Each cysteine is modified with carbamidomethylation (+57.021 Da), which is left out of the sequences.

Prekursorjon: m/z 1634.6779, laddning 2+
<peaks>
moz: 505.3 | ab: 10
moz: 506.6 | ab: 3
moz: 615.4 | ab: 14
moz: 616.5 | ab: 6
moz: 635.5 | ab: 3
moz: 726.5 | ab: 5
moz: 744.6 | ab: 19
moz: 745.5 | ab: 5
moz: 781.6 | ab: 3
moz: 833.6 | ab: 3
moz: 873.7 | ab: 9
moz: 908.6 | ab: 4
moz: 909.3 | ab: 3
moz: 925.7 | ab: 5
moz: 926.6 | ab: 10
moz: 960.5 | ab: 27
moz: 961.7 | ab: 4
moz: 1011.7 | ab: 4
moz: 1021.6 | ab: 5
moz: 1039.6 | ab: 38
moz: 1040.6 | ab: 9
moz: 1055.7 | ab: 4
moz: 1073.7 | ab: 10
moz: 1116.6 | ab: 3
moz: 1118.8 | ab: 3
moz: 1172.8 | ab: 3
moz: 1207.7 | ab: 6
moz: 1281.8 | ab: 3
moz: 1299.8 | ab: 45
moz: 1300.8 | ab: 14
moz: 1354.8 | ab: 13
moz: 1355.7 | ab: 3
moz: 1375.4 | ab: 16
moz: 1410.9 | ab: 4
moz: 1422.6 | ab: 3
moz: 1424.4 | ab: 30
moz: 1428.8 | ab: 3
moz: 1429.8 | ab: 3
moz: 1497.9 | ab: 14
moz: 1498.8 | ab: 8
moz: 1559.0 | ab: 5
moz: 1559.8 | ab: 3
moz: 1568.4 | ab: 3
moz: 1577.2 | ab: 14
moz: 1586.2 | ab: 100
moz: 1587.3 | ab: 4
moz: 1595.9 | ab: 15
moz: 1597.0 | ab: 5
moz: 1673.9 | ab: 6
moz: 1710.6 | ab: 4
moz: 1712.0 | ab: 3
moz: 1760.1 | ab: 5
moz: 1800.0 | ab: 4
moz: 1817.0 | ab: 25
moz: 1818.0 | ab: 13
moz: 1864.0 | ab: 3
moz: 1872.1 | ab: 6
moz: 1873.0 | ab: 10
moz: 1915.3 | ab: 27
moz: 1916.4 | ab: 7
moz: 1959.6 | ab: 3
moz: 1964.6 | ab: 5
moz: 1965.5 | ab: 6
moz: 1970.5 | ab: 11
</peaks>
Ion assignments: 615.4 (y(5)), 744.6 (y(6)), 873.7 (y(7)), 960.5 (y(8)), 1073.7 (y(9)), 1299.8 (y(11)), 1428.8 (y(12)), 1595.9 (y(13)), 1424.4 (y(24)^2+), 926.6 (b(7)), 1039.6 (b(8)), 1207.7 (b(10)), 1354.8 (b(11)), 1559.0 (b(13)), 1673.9 (b(14)), 726.5 (y(6)-H2O), 1055.7 (y(9)-H2O), 1281.8 (y(11)-H2O), 1410.9 (y(12)-H2O), 1497.9 (y(13)-H3PO4), 1760.1 (y(15)-H3PO4), 1817.0 (y(16)-H3PO4), 1375.4 (y(24)-H3PO4^2+), 908.6 (b(7)-H2O), 1021.6 (b(8)-H2O), 1118.8 (b(9)-H2O), 1872.1 (b(16)-H3PO4), 1011.7 (a(8)), 616.5 (y(5) M+1), 745.5 (y(6) M+1), 1040.6 (b(8) M+1), 1300.8 (y(11) M+1), 1355.7 (b(11) M+1), 1429.8 (y(12) M+1), 1498.8 (y(13)-H3PO4 M+1), 1559.8 (b(13) M+1), 1597.0 (y(13) M+1), 1818.0 (y(16)-H3PO4 M+1)
Potential peptides:
1) YEEPEYDIPAFGFDS(+79.97)EPELSEEPVEDR: fairly high
Modified residues: phosphorylation on S15; Precursor error: +2.4 ppm; Intensity explained: 63%; Protein: SH3 and PX domain-containing protein 2A (SH3PXD2A, Q5TCZ1); Measured neutral mass: 3267.341 Da; Residues the ladder does not order: Y1-E3, P4-D7, P9-A10, G12-F13, P17-E18, P23-R27

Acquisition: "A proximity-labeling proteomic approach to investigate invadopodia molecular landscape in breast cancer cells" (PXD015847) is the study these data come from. The sample comes from Homo sapiens. Conditions of this sample: strain: MDA-MB-231; material: cells; extract: avidin pulldown of biotinylated proteins. The sample was digested using trypsin. The instrument was LTQ Orbitrap Velos. Low-resolution MS/MS; allow 0.5 m/z on fragment masses.